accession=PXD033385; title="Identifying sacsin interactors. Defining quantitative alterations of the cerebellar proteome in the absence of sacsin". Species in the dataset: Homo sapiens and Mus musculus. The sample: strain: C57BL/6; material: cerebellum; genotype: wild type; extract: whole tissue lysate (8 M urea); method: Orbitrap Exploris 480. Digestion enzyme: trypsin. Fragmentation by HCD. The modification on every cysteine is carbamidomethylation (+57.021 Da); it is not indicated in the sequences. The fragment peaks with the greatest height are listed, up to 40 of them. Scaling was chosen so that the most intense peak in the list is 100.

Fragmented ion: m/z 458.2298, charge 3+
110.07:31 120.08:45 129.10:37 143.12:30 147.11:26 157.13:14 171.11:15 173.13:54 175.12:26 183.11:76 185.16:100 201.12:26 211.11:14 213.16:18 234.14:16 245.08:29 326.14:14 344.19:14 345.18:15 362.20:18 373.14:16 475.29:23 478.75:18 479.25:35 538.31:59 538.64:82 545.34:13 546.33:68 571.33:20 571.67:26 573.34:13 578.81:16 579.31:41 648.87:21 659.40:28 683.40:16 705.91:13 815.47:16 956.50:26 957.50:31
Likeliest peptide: [-18.0106]-EVDEQMLAIQSK
Assignment confidence: 0.70
Observed mass: 1371.668 Da
Explained peaks:
y1	147.11
y2	234.14
y3	362.20
y4	475.29
y5	546.33
y6	659.40
b2	211.11
b3	326.14
y1-H2O	129.10
y3-H2O	344.19
y3-NH3	345.18
a2	183.11
int DEQ	373.14